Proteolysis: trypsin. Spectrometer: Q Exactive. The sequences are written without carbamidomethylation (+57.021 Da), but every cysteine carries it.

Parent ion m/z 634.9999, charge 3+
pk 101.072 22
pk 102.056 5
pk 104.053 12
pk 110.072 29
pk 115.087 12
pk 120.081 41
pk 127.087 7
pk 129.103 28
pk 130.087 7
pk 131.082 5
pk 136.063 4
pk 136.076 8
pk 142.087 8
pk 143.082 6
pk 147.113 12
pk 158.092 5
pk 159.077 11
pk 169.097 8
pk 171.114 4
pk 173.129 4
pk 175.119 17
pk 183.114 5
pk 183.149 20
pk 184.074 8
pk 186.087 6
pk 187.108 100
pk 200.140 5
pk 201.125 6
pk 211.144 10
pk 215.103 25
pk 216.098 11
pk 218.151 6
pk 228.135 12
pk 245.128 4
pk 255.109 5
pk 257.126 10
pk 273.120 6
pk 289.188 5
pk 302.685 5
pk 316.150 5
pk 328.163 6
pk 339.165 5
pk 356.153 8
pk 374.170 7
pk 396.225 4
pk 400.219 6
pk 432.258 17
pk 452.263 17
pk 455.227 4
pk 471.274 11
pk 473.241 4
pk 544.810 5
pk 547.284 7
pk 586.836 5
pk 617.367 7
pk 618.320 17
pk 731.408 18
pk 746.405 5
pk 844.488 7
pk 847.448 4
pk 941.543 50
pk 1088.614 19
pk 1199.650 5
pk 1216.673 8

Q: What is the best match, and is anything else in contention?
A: {"DVTGSQVQFPIIADKER": "very strong, 99%"}

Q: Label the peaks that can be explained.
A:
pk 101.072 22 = Q immonium
pk 102.056 5 = E immonium
pk 104.053 12 = n/a
pk 110.072 29 = n/a
pk 115.087 12 = n/a
pk 120.081 41 = F immonium
pk 127.087 7 = n/a
pk 129.103 28 = n/a
pk 130.087 7 = n/a
pk 131.082 5 = int(TG-CO)
pk 136.063 4 = n/a
pk 136.076 8 = n/a
pk 142.087 8 = n/a
pk 143.082 6 = n/a
pk 147.113 12 = n/a
pk 158.092 5 = y1-NH3
pk 159.077 11 = int(TG)
pk 169.097 8 = n/a
pk 171.114 4 = n/a
pk 173.129 4 = int(VT-CO)
pk 175.119 17 = y1
pk 183.114 5 = int(VT-H2O)
pk 183.149 20 = int(PI-CO)
pk 184.074 8 = n/a
pk 186.087 6 = n/a
pk 187.108 100 = a2
pk 200.140 5 = int(QV-CO)
pk 201.125 6 = int(VT)
pk 211.144 10 = int(PI)
pk 215.103 25 = b2
pk 216.098 11 = int(SQ)
pk 218.151 6 = n/a
pk 228.135 12 = int(QV)
pk 245.128 4 = int(FP)
pk 255.109 5 = int(GSQ-H2O)
pk 257.126 10 = n/a
pk 273.120 6 = int(GSQ)
pk 289.188 5 = n/a
pk 302.685 5 = n/a
pk 316.150 5 = b3
pk 328.163 6 = n/a
pk 339.165 5 = n/a
pk 356.153 8 = n/a
pk 374.170 7 = int(TGSQ)
pk 396.225 4 = n/a
pk 400.219 6 = n/a
pk 432.258 17 = y3
pk 452.263 17 = n/a
pk 455.227 4 = n/a
pk 471.274 11 = y8++
pk 473.241 4 = n/a
pk 544.810 5 = y9++
pk 547.284 7 = y4
pk 586.836 5 = n/a
pk 617.367 7 = n/a
pk 618.320 17 = y5
pk 731.408 18 = y6
pk 746.405 5 = n/a
pk 844.488 7 = y7
pk 847.448 4 = n/a
pk 941.543 50 = y8
pk 1088.614 19 = y9
pk 1199.650 5 = y10-NH3
pk 1216.673 8 = y10